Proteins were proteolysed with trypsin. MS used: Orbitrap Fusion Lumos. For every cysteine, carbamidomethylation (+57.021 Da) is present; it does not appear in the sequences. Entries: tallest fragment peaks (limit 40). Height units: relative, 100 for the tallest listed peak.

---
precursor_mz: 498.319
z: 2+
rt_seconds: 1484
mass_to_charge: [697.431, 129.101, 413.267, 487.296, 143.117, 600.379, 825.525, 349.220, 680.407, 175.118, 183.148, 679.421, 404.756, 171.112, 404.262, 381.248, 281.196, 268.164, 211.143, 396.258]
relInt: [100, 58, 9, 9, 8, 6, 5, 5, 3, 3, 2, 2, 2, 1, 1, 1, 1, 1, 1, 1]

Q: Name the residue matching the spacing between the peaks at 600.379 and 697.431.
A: It works out to 97.052, which fits proline (P) (residue mass 97.053).

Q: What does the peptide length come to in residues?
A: Peptide length = 10 residues.

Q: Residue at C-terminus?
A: R = arginine.

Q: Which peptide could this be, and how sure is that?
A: GIKPIGLAAR
Confidence: 99%
Alternative assignments: nothing close

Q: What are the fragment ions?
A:
- 175.118: y1
- 487.296: y5
- 600.379: y6
- 697.431: y7
- 349.220: y7++
- 825.525: y8
- 413.267: y8++
- 171.112: b2
- 396.258: b4
- 680.407: y7-NH3
- 404.756: y8-NH3++
- 281.196: b3-H2O
- 143.117: a2
- 183.148: int. PI-CO
- 211.143: int. PI
- 268.164: int. PIG
- 381.248: int. PIGL

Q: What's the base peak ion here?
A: What appears at m/z 697.431 is y7, namely the last 7 residues (PIGLAAR), charge 1+.

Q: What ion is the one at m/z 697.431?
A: At m/z 697.431 the ion is y7, which denotes the last 7 residues (PIGLAAR), charge 1+.